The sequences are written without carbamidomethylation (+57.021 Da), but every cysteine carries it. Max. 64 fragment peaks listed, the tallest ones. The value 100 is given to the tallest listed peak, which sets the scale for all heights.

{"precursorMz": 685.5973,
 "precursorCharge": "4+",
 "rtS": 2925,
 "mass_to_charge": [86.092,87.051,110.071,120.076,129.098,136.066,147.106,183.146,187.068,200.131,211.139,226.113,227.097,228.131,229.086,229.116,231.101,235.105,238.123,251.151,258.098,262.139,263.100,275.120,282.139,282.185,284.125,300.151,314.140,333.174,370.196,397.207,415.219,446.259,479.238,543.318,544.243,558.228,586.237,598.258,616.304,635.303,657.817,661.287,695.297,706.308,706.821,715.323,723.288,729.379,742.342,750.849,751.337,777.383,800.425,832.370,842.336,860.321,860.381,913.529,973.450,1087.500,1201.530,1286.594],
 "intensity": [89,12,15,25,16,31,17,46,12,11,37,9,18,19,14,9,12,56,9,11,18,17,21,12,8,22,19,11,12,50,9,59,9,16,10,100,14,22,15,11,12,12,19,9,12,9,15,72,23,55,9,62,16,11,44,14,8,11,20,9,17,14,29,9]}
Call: DFEGHHHLNNIDAVINLAGEPIADK
Confidence: 99%
Mods: none | Chemical formula: C120H183N35O39 | Precursor error: +6.9 ppm | Intensity explained: 60% | Measured neutral mass: 2738.360 Da | Residues whose order the peaks leave open: D1-F2, E3-H5, V14-N16, G19-E20, D24-K25
Marked peaks: y2 +DK = 262.139 | y3 +A = 333.174 | y4 +I = 446.259 | y5 +P = 543.318 | y7 +GE = 729.379 | y8 +A = 800.425 | y9 +L = 913.529 | b2 +DF = 263.100 | b5 +EGH = 586.237 | b6 +H = 723.288 | b7 +H = 860.321 | b8 +L = 973.450 | b9 +N = 1087.500 | b9²⁺ = 544.243 | b10 +N = 1201.530 | b11²⁺ +I = 657.817 | b12²⁺ +D = 715.323 | b13²⁺ +A = 750.849 | b7-H2O = 842.336 | b12-H2O²⁺ = 706.308 | b12-NH3²⁺ = 706.821 | b13-NH3²⁺ = 742.342 | a2 = 235.105 | a5 = 558.228 | a6 = 695.297 | internal ID = 229.116 | internal HL = 251.151 | internal PIA = 282.185 | internal GEP = 284.125 | internal GEPI = 397.207 | internal HLNN = 479.238 | imm. H = 110.071

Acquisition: The proteins had been digested by trypsin.